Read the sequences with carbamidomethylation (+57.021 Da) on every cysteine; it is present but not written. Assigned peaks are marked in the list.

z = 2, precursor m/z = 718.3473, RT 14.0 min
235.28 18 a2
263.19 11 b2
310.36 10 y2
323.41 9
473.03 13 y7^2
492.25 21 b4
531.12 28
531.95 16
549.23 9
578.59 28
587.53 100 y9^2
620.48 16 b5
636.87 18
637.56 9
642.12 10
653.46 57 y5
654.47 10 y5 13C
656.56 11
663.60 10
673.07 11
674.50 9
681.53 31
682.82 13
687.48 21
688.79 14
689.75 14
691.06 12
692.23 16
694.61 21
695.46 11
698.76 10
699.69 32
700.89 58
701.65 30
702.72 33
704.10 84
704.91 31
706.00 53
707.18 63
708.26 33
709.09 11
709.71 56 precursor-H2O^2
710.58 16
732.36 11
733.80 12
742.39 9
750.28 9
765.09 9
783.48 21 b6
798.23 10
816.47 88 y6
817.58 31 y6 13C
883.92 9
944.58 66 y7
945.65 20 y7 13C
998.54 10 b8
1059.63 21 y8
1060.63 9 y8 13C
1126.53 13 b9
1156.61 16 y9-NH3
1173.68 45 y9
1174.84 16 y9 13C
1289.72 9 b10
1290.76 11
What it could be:
1) YVNDKYSQQYK | 99%
Modifications: none
Monoisotopic mass: 1434.6779 Da
Error: +1.5 ppm
Matched intensity: 44%
Backbone bonds with an ion: 8 of 10
Protein match: Ypt/Rab-type GTPase YPT7 (YPT7, P32939)
Protein's organism: Saccharomyces cerevisiae
Measured neutral mass: 1434.680 Da
Residues whose order the peaks leave open: Y1-V2, S7-Q8

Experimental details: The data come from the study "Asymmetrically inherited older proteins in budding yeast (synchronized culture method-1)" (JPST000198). The sample was taken from Saccharomyces cerevisiae. The study looks for older proteins that are asymmetrically kept by budding yeast mother cells during division. Cells were synchronized in G1 with alpha-factor mating pheromone, then grown through one cycle while newly made proteins were labelled with a stable isotope amino acid. Mother and daughter cells were then separated and analysed in three datasets, each split into fractions. Proteins were cut into peptides with trypsin. Measurements were performed with LTQ Orbitrap as the instrument. Fragment masses are of low resolution, good to about 0.5 m/z.